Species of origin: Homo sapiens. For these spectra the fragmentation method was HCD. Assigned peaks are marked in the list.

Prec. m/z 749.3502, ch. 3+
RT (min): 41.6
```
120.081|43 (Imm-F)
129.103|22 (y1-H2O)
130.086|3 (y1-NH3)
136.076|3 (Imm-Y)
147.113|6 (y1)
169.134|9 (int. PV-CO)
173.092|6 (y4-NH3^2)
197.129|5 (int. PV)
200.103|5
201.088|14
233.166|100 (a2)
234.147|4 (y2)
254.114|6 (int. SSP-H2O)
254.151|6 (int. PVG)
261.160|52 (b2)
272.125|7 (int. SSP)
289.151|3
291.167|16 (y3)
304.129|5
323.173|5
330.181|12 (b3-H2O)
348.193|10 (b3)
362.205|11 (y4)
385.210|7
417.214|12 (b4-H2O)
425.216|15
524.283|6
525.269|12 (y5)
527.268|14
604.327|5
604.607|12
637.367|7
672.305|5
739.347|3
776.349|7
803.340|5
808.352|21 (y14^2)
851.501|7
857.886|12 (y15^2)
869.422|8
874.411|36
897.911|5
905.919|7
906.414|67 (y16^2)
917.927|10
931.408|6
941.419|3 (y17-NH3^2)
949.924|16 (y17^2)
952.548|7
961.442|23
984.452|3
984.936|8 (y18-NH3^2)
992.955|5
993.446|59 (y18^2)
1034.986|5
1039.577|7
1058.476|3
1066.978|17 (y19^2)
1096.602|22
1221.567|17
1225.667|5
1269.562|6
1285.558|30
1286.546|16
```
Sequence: IFSSPVGC(cam)KPEQQ(deam)MMYAGSK
Confidence in the match: possible
Other candidates: IFSSPVGC(cam)KPEQ(deam)QMMYAGSK [possible]
Localization is not certain.